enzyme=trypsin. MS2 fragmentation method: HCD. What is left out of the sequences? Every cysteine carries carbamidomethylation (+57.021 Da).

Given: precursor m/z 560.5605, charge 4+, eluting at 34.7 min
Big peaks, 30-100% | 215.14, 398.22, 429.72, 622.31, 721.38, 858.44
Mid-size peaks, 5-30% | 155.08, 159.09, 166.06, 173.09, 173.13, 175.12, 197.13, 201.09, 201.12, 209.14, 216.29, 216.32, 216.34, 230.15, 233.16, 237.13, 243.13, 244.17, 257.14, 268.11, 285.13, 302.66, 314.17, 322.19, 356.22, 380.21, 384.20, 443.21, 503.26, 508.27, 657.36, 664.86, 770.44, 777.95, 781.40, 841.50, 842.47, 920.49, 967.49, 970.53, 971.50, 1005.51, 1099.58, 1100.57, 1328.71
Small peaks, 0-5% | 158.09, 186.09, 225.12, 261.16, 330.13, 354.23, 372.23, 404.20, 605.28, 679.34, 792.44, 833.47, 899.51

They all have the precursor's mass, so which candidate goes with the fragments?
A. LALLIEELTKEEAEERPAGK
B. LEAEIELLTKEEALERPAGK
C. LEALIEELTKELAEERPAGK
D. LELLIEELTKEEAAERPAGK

B (LEAEIELLTKEEALERPAGK). How many b and y ions match? 5 for A, 13 for B, 8 for C and 4 for D.

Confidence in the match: secure, 99%
Annotated peaks:
215.14 → a2
225.12 → b2-H2O
243.13 → b2
314.17 → b3
372.23 → y4
443.21 → b4
657.36 → y6
664.86 → y12(2+)
770.44 → y7
777.95 → y14(2+)
833.47 → y15-H2O(2+)
841.50 → y8
842.47 → y15(2+)
970.53 → y9
1099.58 → y10
1328.71 → y12
Apparently also in the isolation window: IFHVNWFR, 2+, precursor 559.80. Ions: y1 175.12, b2 261.16, y2 322.19, b3 398.22, y3 508.27, y4 622.31, y5 721.38, y6 858.44, y7 1005.51